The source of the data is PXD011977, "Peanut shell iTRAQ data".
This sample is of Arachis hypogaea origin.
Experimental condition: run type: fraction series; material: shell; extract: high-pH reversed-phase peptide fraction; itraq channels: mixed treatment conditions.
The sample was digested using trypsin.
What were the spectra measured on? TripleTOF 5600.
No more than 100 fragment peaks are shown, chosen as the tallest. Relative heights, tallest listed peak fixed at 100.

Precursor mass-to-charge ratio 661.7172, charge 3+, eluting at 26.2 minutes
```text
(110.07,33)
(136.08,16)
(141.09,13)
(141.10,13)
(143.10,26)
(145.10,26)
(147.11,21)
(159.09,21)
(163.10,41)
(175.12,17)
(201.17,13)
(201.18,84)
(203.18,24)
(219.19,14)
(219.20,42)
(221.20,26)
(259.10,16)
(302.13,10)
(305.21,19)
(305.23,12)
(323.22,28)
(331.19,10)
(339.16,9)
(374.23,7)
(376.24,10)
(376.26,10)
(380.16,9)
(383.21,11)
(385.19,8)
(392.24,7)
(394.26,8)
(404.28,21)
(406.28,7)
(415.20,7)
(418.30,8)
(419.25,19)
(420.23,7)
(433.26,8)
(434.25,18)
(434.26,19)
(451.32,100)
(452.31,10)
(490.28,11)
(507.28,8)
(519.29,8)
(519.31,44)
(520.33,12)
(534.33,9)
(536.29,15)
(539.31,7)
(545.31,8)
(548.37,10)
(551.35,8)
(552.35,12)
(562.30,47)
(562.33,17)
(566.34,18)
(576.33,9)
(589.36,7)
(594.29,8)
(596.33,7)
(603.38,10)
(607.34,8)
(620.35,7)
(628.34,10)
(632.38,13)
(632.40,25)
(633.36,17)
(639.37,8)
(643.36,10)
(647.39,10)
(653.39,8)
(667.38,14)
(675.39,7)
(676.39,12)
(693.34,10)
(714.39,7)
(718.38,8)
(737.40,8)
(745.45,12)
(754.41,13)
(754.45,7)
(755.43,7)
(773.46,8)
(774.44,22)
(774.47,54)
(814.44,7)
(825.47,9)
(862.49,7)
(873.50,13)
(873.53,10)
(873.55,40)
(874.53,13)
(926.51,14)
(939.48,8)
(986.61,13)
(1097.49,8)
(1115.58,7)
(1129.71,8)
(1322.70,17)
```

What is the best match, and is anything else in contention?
{"[+304.2054]-EQVLVLATASTDK[+304.2054]": "99%"}

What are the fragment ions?
451.32 is y1; 774.47 is b4; 562.30 is b2; 434.26 is b1; 566.34 is y2; 667.38 is y3; 926.51 is y6; 986.61 is b6; 754.41 is y4; 490.28 is y7-18(2+); 643.36 is b3-18; 873.53 is b5; 534.33 is a2; 825.47 is y5; 737.40 is y4-17; 653.39 is y10-17(2+)

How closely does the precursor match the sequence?
Calculated m/z 661.7243 implies an error of -10.7 ppm.

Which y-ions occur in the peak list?
y1, y2, y3, y4, y5 and y6.

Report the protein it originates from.
Anaphase-promoting complex subunit 4 WD40 domain-containing protein (Ahy_A04g018585, A0A445DE04), residues 481 to 493; the same sequence is also encoded elsewhere (other genes: 1).

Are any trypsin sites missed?
Missed sites: 0.